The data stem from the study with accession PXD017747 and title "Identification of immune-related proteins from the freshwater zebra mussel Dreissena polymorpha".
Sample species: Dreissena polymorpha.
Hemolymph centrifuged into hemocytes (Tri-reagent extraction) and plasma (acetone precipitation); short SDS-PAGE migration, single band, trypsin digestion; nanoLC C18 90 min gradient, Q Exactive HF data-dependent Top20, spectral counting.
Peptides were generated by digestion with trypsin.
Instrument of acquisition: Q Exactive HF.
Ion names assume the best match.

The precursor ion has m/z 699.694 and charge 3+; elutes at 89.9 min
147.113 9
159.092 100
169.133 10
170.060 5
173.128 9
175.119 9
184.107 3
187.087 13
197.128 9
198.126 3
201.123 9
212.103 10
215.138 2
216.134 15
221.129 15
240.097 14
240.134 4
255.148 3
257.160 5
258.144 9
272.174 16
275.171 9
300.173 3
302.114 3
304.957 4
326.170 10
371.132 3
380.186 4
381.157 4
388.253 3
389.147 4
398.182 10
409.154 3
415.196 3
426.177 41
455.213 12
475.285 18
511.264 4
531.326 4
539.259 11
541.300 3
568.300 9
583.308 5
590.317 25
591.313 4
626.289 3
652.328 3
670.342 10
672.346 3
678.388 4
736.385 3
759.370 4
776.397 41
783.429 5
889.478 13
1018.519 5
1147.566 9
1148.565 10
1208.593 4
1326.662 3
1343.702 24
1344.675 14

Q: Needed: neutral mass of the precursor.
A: 2096.060 Da, which is the difference m/z − 1.00728 multiplied by 3.

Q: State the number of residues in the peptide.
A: It contains 17 residues.

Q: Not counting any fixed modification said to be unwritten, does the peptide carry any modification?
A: Yes, it bears cyclisation to pyroglutamate on the N-terminus.

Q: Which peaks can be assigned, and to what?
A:
y1 147.113
y2 275.171
y3 388.253
y4 475.285
y5 590.317
y6 776.397
y7 889.478
y8 1018.519
y9 1147.566
y11 1343.702
y11(2+) 672.346
y12(2+) 736.385
b2 240.097
b3 426.177
b4 539.259
b5 626.289
b10 1208.593
y2-H2O 257.160
y2-NH3 258.144
y6-NH3 759.370
y6-NH3(2+) 380.186
y11-NH3 1326.662
b3-NH3 409.154
b11-H2O(2+) 652.328
a2 212.103
a3 398.182
a4 511.264
internal PV-CO 169.133
internal IS-CO 173.128
internal PV 197.128
internal SK-H2O 198.126
internal IS 201.123
internal SK 216.134
internal WI-CO 272.174
internal WI 300.173
internal WD 302.114
internal PVE 326.170
internal WDS-H2O 371.132
internal WDS 389.147
internal LWD 415.196
internal PVEE 455.213
internal PVEEL 568.300
Imm-W 159.092
y9+i 1148.565

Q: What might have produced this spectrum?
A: (-17.03)-QQWISKPVEELWDSLQK
Reliability: 99%

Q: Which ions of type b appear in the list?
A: b2, b3, b4, b5 and b10.

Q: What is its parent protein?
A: Arginine kinase (DPMN_045310, A0A9D4I1A3), residues 51 to 67.

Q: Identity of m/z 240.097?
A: That peak, m/z 240.097, is b2: the first 2 residues (QQ), charge 1+.